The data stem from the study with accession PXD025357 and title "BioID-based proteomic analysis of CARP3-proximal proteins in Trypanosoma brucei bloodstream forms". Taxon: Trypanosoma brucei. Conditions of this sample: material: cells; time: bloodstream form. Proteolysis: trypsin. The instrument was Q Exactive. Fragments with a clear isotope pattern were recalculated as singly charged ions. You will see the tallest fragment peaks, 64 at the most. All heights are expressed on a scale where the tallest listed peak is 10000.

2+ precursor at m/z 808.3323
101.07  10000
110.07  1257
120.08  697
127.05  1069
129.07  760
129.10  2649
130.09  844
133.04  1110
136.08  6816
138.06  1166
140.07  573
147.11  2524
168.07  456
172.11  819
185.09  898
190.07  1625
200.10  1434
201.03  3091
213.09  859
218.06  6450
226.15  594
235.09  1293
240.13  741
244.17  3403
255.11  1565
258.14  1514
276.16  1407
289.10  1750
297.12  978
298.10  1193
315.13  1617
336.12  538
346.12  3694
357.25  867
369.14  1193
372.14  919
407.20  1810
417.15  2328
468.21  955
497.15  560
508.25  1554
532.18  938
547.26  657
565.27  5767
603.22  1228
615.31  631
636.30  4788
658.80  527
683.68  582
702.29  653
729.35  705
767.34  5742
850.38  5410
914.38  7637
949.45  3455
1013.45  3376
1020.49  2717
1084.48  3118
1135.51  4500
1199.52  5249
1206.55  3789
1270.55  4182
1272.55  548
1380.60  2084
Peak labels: y1 = 147.11, y2 = 276.16, y3 = 407.20, y4 = 508.25, y5 = 565.27, y6 = 636.30, y7 = 767.34, y8 = 914.38, y9 = 1013.45, y10 = 1084.48, y11 = 1199.52, y12 = 1270.55, b2 = 218.06, b3 = 346.12, b4 = 417.15, b5 = 532.18, b6 = 603.22, b7 = 702.29, y1-H2O = 129.10, y1-NH3 = 130.09, y2-H2O = 258.14, y5-H2O = 547.26, y8-CH4SO = 850.38, y9-CH4SO = 949.45, y10-CH4SO = 1020.49, y11-CH4SO = 1135.51, y12-CH4SO = 1206.55, y13-H2O = 1380.60, a2 = 190.07, AG internal = 129.07, QA-CO internal = 172.11, QA internal = 200.10, C[+57.0215]Q internal = 289.10, QAD internal = 315.13, imm. Q = 101.07, imm. C(cam) = 133.04
Best candidate: GC[+57.0215]QADAVM[+15.9949]MAGTMEK
Confidence: secure
Runners-up: none found
Mods: carbamidomethylation on C2 and oxidation on M8; Molecular formula: C62H106N18O24S4; Intensity explained: 76%; Bonds covered: 13 of 14; Protein match: Metacaspase (Tb11.02.0730, Q386I9); Protein positions: 101-115; Observed mass: 1614.650 Da